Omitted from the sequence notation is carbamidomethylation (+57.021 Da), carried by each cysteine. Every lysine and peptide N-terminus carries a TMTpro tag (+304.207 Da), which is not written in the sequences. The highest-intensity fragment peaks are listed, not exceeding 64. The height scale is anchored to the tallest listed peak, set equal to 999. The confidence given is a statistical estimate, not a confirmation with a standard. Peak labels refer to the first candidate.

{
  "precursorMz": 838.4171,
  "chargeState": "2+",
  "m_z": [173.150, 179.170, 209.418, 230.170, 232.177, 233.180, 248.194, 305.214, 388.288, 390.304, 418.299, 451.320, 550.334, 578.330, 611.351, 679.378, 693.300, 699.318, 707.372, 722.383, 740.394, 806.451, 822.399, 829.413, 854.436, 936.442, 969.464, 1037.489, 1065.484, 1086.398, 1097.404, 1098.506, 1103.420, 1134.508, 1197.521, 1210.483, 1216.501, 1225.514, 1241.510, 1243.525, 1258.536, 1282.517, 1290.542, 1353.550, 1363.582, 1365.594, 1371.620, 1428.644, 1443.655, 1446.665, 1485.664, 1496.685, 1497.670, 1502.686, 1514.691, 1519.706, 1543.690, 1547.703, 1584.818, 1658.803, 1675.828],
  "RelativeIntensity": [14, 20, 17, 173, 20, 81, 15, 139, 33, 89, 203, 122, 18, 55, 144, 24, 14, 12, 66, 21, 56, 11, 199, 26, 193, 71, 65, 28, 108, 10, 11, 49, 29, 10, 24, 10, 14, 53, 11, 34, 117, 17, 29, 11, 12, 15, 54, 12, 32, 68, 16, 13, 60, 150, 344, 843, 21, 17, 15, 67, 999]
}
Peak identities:
| m/z | ion |
|---|---|
| 451.320 | y1 +K |
| 611.351 | y2 +C |
| 740.394 | y3 +E |
| 854.436 | y4 +N |
| 969.464 | y5 +D |
| 1098.506 | y6 +E |
| 1258.536 | y7 +C |
| 418.299 | b1 +L |
| 578.330 | b2 +C |
| 707.372 | b3 +E |
| 822.399 | b4 +D |
| 936.442 | b5 +N |
| 1065.484 | b6 +E |
| 1225.514 | b7 +C |
| 722.383 | y3-H2O |
| 1241.510 | y7-NH3 |
| 390.304 | a1 |
| 550.334 | a2 |
| 679.378 | a3 |
| 1037.489 | a6 |
| 1197.521 | a7 |
| 829.413 | parent-H2O++ |
| 1675.828 | parent |
| 305.214 | intact tag |
Shortlist:
1. LCEDNECK	firm
PTMs: only the fixed ones
Formula: C56[13C]14H116N14[15N]4O24S2
Calculated monoisotopic mass: 1674.8202 Da
Share of listed intensity explained: 55%
Bond coverage: 7 of 7
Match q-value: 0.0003
Observed mass: 1674.820 Da
Residues whose order the peaks leave open: none

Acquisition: Origin (species): Python bivittatus. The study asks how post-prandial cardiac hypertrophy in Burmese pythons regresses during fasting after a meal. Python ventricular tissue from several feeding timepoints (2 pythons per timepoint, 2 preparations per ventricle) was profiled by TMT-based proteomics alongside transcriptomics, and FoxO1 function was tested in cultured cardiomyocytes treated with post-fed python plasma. Sample conditions: material: heart ventricle tissue; mixed: pooled feeding timepoints (TMT multiplex). The proteins had been digested by trypsin. Run on Q Exactive HF-X. Peaks come from MaxQuant's processed lists, in which most multiply charged fragments are given as 1+.